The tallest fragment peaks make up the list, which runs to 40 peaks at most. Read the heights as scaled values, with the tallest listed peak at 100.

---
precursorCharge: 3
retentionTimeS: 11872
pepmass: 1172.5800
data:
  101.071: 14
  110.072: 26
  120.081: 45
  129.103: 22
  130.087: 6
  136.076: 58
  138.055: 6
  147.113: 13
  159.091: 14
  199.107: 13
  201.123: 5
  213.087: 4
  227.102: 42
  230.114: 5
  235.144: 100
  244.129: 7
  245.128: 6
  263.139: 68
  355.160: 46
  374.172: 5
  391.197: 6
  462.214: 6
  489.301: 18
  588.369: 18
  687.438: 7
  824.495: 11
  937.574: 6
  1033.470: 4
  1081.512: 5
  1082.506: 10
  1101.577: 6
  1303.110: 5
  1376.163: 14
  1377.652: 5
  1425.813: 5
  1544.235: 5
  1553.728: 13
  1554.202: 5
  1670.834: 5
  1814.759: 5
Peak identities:
* 147.113 = y1 +K
* 489.301 = y5
* 588.369 = y6 +V
* 687.438 = y7 +V
* 824.495 = y8 +H
* 937.574 = y9 +I
* 1670.834 = y15
* 1376.163 = y25++
* 263.139 = b2 +YV
* 1081.512 = b19++
* 129.103 = y1-H2O
* 130.087 = y1-NH3
* 1544.235 = y28-H2O++
* 245.128 = b2-H2O
* 235.144 = a2
* 199.107 = int(PE-CO)
* 201.123 = int(VT)
* 227.102 = int(PE)
* 230.114 = int(TGA)
* 355.160 = int(PEQ)
* 374.172 = int(FPE)
* 101.071 = Imm-Q
* 110.072 = Imm-H
* 120.081 = Imm-F
* 136.076 = Imm-Y
* 159.091 = Imm-W
Putative IDs:
1. YVFPEQPGQEGRLDLDSTEWDDIHVVTGALK selected as M+1 90%
PTMs: none
Chemical formula: C157H236N40O52
Calculated monoisotopic mass: 3513.7052 Da
Share of listed intensity explained: 87%
Backbone bonds with an ion: 10 of 30
Protein match: Rho GTPase-activating protein 9 (ARHGAP9, Q9BRR9)
Species: Homo sapiens

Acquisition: Biological source: Homo sapiens. The sample: material: peripheral blood mononuclear cells; treatment: inflammatory stimulation plus dexamethasone; extract: nuclear proteins; method: Q Exactive LC-MS/MS. Proteolytic enzyme: trypsin. The method of fragmentation was HCD.